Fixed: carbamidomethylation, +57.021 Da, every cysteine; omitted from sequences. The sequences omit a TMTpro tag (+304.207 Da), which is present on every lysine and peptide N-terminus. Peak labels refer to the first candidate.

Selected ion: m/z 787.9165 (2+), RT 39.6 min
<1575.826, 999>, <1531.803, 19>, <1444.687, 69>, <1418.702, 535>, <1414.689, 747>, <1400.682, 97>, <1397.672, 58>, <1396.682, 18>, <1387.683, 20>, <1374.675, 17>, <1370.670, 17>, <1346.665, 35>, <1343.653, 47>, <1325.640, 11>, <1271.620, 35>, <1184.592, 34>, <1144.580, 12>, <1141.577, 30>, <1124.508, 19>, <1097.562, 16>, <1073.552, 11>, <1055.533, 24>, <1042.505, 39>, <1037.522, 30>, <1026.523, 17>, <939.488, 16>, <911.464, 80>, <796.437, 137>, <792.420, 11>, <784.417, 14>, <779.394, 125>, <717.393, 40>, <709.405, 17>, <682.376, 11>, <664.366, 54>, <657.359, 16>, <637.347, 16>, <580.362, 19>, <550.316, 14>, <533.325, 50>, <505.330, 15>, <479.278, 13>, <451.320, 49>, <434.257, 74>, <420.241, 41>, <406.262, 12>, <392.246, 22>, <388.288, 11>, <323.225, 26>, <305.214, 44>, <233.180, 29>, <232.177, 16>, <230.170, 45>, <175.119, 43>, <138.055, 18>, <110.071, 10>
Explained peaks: 451.320 is y1, 580.362 is y2, 709.405 is y3, 796.437 is y4, 911.464 is y5, 1042.505 is y6, 420.241 is b1, 533.325 is b2, 664.366 is b3, 779.394 is b4, 1124.508 is b7, 392.246 is a1, 505.330 is a2, 305.214 is cleaved tag
Peptide matches:
1) DIMDSEEK	0.99
Modified residues: only the fixed ones
Formula: C54[13C]14H113N11[15N]4O24S
Precursor mass error: +1.9 ppm
Matched intensity: 18%
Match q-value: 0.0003

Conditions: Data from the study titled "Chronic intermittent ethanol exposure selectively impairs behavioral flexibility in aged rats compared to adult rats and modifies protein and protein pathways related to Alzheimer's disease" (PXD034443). This sample is of Rattus norvegicus origin. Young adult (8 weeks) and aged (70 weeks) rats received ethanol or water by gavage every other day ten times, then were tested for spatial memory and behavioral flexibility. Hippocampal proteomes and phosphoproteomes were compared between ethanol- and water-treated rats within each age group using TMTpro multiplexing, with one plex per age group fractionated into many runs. Sample conditions: material: hippocampus; time: aged (70 weeks old at start); tmt mix: ethanol gavage and water gavage rats; fraction: 10. enzyme=trypsin. Mass spectrometer: Q Exactive HF.